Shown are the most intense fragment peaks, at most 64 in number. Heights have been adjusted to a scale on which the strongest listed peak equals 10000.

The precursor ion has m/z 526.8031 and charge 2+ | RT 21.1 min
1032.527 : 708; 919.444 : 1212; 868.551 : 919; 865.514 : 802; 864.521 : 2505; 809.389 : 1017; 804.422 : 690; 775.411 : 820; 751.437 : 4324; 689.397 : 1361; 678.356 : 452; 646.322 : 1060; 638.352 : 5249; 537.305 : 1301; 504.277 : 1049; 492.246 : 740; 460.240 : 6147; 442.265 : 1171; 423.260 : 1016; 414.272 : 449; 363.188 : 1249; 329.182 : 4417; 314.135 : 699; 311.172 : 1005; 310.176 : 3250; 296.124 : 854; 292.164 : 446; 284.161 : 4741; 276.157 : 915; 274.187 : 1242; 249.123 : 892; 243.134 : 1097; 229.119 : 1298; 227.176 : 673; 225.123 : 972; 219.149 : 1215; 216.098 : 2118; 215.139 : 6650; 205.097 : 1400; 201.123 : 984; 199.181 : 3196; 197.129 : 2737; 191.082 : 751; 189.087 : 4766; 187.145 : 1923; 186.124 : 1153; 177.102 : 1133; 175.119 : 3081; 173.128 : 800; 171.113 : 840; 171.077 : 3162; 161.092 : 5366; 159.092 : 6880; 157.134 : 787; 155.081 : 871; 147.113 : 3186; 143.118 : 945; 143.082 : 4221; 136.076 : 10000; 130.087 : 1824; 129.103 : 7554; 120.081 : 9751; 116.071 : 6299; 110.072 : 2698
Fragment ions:
m/z 147.113: y1
m/z 310.176: y2
m/z 423.260: y3
m/z 537.305: y4
m/z 638.352: y5
m/z 751.437: y6
m/z 864.521: y7
m/z 189.087: b2
m/z 129.103: y1-H2O
m/z 130.087: y1-NH3
m/z 292.164: y2-H2O
m/z 171.077: b2-H2O
m/z 284.161: b3-H2O
m/z 161.092: a2
m/z 311.172: internal ITN-H2O
m/z 329.182: internal ITN
m/z 442.265: internal LITN
m/z 492.246: internal TNLY
m/z 136.076: immonium Y
Best hit: STLITNLYK
Probability: 0.99
Explained intensity: 43% | Cleavages seen: 7 of 8 | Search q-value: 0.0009

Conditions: Digestion: trypsin. The data come from Q Exactive.